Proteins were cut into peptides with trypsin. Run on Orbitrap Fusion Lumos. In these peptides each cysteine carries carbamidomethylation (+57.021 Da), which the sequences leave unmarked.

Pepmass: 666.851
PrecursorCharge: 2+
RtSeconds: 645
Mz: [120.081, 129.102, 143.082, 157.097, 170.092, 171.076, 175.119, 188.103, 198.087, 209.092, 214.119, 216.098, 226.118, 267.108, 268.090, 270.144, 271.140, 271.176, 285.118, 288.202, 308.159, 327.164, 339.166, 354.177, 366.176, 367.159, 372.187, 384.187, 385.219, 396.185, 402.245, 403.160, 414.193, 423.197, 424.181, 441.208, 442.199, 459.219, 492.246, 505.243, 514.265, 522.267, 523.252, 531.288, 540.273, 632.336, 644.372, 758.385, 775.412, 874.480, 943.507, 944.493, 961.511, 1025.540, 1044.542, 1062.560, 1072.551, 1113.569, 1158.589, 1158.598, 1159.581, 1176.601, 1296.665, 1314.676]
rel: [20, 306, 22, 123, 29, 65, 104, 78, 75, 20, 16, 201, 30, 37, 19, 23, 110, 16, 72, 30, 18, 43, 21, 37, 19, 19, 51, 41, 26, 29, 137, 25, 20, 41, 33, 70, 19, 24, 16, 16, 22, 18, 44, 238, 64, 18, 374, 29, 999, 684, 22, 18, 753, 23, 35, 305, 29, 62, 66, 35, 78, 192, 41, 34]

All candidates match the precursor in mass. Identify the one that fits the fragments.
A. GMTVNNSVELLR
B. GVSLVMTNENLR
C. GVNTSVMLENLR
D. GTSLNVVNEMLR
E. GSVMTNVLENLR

GVNTSVMLENLR, listed as C. Matched b and y fragment ions: 3 for A, 7 for B, 15 for C, 3 for D and 6 for E.

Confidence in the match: 99%
Peak annotations: 129.102: a2, 157.097: b2, 175.119: y1, 188.103: NT-CO internal, 198.087: NT-H2O internal, 214.119: VN internal, 216.098: NT internal, 271.140: b3, 271.176: y2-NH3, 288.202: y2, 354.177: b4-H2O, 372.187: b4, 385.219: y3-NH3, 402.245: y3, 441.208: b5-H2O, 459.219: b5, 514.265: y4-NH3, 531.288: y4, 540.273: b6-H2O, 644.372: y5, 758.385: y6-NH3, 775.412: y6, 874.480: y7, 943.507: y8-H2O, 944.493: y8-NH3, 961.511: y8, 1044.542: y9-H2O, 1062.560: y9, 1158.589: b11, 1158.598: y10-H2O, 1159.581: y10-NH3, 1176.601: y10